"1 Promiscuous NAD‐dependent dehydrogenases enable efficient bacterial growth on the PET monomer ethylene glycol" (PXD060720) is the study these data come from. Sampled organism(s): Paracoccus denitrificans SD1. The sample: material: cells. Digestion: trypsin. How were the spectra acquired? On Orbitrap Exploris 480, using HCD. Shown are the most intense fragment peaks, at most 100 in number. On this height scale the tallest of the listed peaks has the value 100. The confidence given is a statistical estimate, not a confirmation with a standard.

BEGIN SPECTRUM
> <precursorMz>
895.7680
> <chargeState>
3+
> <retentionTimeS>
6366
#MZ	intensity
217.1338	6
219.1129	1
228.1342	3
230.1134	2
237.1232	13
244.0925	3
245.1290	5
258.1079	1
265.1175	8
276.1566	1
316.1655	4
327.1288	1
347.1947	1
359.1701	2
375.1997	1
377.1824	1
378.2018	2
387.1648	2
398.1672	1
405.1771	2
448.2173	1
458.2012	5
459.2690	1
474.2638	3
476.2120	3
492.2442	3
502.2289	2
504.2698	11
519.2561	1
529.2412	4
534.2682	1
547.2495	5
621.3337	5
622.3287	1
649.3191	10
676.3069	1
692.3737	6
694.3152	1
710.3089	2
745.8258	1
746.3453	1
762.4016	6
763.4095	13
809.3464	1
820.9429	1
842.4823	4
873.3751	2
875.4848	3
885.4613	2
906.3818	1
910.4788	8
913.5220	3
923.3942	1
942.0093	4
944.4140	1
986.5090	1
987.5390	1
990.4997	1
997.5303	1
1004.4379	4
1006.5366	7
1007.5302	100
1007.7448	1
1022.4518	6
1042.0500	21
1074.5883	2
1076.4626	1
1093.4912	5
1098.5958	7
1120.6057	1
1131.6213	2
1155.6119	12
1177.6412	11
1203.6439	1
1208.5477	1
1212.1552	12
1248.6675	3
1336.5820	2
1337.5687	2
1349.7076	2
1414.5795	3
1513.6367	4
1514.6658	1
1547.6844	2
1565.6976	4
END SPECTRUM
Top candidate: EAGFAAFDNVAGGETAGIPFAAFVAER (99%)
Modifications: none
Elemental formula: C122H177N31O38
Intensity explained: 61%
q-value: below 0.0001
From protein: Orotate phosphoribosyltransferase (pyrE, A1BAI8)
Residues: 71-97
Species: Paracoccus denitrificans
Order not fixed by the main ion series: E1-G3, G12-E14, A25-R27
Peak assignments: 1007.5302 -> y9; 763.4095 -> y7; 504.2698 -> y9^2+; 1177.6412 -> y11; 910.4788 -> y8; 1022.4518 -> b10; 217.1338 -> internal PF-CO; 692.3737 -> y6; 547.2495 -> b6; 458.2012 -> b5-H2O; 1093.4912 -> b11; 245.1290 -> internal PF; 621.3337 -> y5; 529.2412 -> b6-H2O; 316.1655 -> internal PFA; 1565.6976 -> b17; 1004.4379 -> b10-H2O; 1248.6675 -> y12; 244.0925 -> internal GGE; 476.2120 -> b5; 474.2638 -> y4; 228.1342 -> internal VAG; 405.1771 -> b4; 387.1648 -> b4-H2O; 1349.7076 -> y13; 230.1134 -> a3; 1336.5820 -> b14; 1547.6844 -> b17-H2O; 990.4997 -> y9-NH3; 375.1997 -> y3; 219.1129 -> internal FA; 694.3152 -> b7; 377.1824 -> a4; 923.3942 -> b9; 1120.6057 -> y10; 1076.4626 -> b11-NH3; 534.2682 -> internal PFAAF; 676.3069 -> b7-H2O; 258.1079 -> b3; 519.2561 -> a6; 809.3464 -> b8; 448.2173 -> a5
Looks chimeric with: TYLNIAELERPASLEEAVLEVAEK/3 at m/z 896.48, with 265.1175 -> b2; 276.1566 -> y2; 347.1947 -> y3; 378.2018 -> b3; 492.2442 -> b4; 987.5390 -> y9; 1203.6439 -> b10